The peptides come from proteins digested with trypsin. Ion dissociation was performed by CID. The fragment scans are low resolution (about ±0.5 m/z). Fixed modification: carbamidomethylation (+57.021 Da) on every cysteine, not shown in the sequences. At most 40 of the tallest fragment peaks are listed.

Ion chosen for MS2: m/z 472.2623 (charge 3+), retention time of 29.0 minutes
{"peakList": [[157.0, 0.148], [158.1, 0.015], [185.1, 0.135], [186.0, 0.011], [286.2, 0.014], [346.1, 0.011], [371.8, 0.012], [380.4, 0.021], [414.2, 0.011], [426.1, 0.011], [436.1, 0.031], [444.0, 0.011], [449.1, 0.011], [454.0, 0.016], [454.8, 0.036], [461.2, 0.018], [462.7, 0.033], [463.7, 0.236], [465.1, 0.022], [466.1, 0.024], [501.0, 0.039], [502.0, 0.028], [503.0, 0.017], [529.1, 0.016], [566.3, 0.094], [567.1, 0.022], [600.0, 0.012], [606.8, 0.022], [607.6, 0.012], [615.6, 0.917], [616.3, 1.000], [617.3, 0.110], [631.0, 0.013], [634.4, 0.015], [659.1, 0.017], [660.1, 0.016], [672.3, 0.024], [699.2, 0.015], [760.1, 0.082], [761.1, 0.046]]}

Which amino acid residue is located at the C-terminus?
The residue is lysine (K).

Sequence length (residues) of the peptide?
The peptide has 13 residues.

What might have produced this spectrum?
AIVKPGCSQDVLK
Probability: 95%

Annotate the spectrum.
157.0 = a2; 185.1 = b2; 566.3 = y10++ or b6; 606.8 = y11-H2O++; 616.3 = y11++

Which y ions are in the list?
y11.

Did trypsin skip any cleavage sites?
There are none.